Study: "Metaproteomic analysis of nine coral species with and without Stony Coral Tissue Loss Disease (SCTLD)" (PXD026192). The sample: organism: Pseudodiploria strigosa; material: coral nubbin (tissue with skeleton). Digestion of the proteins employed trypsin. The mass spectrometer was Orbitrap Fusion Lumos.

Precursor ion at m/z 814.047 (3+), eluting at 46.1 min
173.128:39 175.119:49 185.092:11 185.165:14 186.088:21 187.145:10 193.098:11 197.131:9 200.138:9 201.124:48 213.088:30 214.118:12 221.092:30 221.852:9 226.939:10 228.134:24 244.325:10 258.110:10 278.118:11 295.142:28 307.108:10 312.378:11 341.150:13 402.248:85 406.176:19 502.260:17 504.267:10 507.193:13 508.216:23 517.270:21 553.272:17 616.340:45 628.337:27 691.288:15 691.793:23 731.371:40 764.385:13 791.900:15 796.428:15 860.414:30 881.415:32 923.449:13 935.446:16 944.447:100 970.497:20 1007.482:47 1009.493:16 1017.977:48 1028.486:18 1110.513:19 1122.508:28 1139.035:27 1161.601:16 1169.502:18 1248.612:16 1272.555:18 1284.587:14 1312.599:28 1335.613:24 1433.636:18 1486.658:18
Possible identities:
#1 YGGQFPSRPDNVDFEDVDGVAR	99%
Modifications: none
Molecular formula: C106H154N30O37
Monoisotopic mass: 2439.1091 Da
Matched intensity: 55%
Bonds covered: 14 of 21
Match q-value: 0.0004
Neutral mass: 2439.119 Da
Residues whose order the peaks leave open: P6-D10, N11-V12, G19-A21
Marked peaks:
- y1, 175.12
- y4, 402.25
- y5, 517.27
- y6, 616.34
- y7, 731.37
- y8, 860.41
- y9, 1007.48
- y10, 1122.51
- y12, 1335.61
- y17(2+), 944.45
- y18(2+), 1017.98
- y20(2+), 1110.51
- y21(2+), 1139.04
- b2, 221.09
- b3, 278.12
- b4, 406.18
- b13, 1433.64
- y17-H2O(2+), 935.45
- a2, 193.10
- internal-PS, 185.09
- internal-GQ, 186.09
- internal-PD, 213.09
- internal-NV, 214.12
- internal-GVA, 228.13
- internal-PSRPD, 553.27